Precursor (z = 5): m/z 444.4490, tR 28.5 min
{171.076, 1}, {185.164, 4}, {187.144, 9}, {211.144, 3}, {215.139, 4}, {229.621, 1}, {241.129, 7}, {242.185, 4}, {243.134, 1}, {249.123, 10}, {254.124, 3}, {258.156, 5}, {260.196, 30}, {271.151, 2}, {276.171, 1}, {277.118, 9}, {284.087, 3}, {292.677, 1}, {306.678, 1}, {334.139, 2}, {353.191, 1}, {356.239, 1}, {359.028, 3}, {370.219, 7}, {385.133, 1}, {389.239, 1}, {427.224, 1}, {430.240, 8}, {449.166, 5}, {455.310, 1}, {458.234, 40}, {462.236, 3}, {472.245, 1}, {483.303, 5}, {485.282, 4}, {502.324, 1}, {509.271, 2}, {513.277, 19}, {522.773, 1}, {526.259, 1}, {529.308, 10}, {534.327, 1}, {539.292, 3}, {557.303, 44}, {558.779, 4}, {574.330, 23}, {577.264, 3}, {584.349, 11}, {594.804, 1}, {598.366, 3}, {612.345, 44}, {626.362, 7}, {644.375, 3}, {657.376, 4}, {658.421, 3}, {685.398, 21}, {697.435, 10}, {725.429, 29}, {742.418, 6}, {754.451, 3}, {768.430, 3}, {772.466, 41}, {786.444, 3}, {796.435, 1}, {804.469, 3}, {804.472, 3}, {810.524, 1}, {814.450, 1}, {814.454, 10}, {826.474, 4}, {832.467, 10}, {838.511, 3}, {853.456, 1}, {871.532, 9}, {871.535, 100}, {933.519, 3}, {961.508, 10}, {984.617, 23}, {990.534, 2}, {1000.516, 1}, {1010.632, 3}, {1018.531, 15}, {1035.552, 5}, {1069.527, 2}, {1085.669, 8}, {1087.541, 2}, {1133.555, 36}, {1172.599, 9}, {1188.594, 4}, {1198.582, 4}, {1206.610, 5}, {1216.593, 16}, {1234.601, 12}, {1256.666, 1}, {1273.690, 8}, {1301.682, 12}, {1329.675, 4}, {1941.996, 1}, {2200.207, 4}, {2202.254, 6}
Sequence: TRAEVKFEGDTLVNRIELK - 99%
Modifications: none; Chemical formula: C97H164N28O31; Precursor mass error: -1.4 ppm; Intensity explained: 67%; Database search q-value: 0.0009; Taxon: Aequorea victoria; Precursor neutral mass: 2217.209 Da; Order taken from the database: T1-R2, A3-E4, L18-K19
Interpreted peaks: [(187.144, "internal-TL-CO"), (215.139, "internal-TL"), (229.621, "b4++"), (241.129, "b2-NH3"), (242.185, "y2-H2O"), (243.134, "internal-IE"), (249.123, "internal-FE-CO"), (258.156, "b2"), (260.196, "y2"), (271.151, "internal-NR"), (276.171, "internal-KF"), (277.118, "internal-FE"), (334.139, "internal-FEG"), (370.219, "internal-VNR"), (389.239, "y3"), (430.240, "a4"), (449.166, "internal-FEGD"), (458.234, "b4"), (462.236, "internal-KFEG"), (483.303, "internal-LVNR"), (502.324, "y4"), (513.277, "internal-NRIE"), (529.308, "a5"), (534.327, "y9-H2O++"), (539.292, "b5-H2O"), (557.303, "b5"), (658.421, "y5"), (685.398, "b6"), (754.451, "y6-H2O"), (772.466, "y6"), (804.472, "a7"), (814.454, "b7-H2O"), (832.467, "b7"), (871.535, "y7"), (933.519, "a8"), (961.508, "b8"), (984.617, "y8"), (990.534, "a9"), (1000.516, "b9-H2O"), (1018.531, "b9"), (1085.669, "y9"), (1133.555, "b10"), (1206.610, "a11"), (1216.593, "b11-H2O"), (1234.601, "b11"), (1329.675, "b12-H2O"), (1941.996, "b17-NH3")]

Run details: Species sampled: Homo sapiens. The protein sample was treated with trypsin for digestion. Fragmentation: HCD; instrument: Q Exactive.